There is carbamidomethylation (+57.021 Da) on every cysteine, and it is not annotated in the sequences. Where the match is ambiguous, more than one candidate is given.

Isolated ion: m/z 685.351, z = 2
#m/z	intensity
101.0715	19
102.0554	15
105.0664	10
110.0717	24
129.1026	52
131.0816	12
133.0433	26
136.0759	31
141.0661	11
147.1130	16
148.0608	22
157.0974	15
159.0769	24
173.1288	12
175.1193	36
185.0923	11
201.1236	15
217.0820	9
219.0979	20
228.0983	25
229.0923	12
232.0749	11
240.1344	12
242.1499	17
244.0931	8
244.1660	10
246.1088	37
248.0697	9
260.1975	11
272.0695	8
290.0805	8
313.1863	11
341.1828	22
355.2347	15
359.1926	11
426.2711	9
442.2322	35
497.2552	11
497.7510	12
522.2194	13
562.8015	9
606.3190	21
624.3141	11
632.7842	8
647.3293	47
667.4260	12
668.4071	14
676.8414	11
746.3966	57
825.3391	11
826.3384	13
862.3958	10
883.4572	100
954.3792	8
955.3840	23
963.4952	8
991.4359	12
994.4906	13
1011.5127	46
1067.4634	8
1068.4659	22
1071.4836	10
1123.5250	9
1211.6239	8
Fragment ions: 101.07: imm. Q, 110.07: imm. H, 131.08: a2, 141.07: b2-H2O, 159.08: b2, 173.13: internal SL-CO, 175.12: y1, 201.12: internal SL, 228.10: b3-H2O, 229.09: internal NN, 242.15: internal LQ, 246.11: b3, 341.18: b4-H2O, 359.19: b4, 442.23: y7 2+, 497.75: y8-NH3 2+, 562.80: y9 2+, 606.32: y10 2+, 624.31: b6, 647.33: y5, 676.84: precursor-NH3 2+, 746.40: y6, 883.46: y7, 994.49: y8-NH3, 1011.51: y8, 1211.62: y10
Candidates: {"SASLQHVNNMIR": "strong"}
Explained intensity: 55%
Backbone bonds with an ion: 7 of 11
Measured neutral mass: 1368.687 Da

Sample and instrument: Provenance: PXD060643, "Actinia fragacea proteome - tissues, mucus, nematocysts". The sample was taken from Actinia fragacea. Sample conditions: extract: SDT buffer protein extract, trypsin digest. The protein sample was treated with trypsin for digestion. Fragmentation by HCD; spectra measured on Q Exactive HF.